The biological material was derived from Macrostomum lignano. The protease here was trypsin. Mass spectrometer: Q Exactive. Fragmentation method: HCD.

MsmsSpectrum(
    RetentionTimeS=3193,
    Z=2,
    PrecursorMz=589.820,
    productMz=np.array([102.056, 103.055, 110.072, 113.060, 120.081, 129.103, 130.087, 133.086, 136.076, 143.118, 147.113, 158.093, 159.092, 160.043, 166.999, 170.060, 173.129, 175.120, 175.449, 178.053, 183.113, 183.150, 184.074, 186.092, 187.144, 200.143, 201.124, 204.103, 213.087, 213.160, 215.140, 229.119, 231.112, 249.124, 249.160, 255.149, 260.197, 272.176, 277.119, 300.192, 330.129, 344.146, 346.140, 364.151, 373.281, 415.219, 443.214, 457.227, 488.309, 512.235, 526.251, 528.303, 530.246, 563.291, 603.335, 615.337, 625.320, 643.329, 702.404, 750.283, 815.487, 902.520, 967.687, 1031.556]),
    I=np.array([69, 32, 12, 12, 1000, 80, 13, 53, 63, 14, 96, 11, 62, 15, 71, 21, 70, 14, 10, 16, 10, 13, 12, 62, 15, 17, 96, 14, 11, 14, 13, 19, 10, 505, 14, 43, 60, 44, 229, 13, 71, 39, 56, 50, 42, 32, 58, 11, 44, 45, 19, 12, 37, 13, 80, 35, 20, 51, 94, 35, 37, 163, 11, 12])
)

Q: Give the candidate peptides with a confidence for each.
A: FESLVDDLIK, high, 99%

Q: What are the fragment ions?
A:
y1 147.11
y2 260.20
y3 373.28
y4 488.31
y5 603.34
y6 702.40
y7 815.49
y8 902.52
y9 1031.56
b2 277.12
b3 364.15
y1-H2O 129.10
y1-NH3 130.09
b3-H2O 346.14
a2 249.12
int. SL-CO 173.13
int. SL-H2O 183.11
int. SL 201.12
int. LV 213.16
int. DL 229.12
int. SLV 300.19
int. VDD 330.13
int. DDL 344.15
int. SLVD 415.22
int. LVDD 443.21
int. DDLI 457.23
imm(E) 102.06
imm(F) 120.08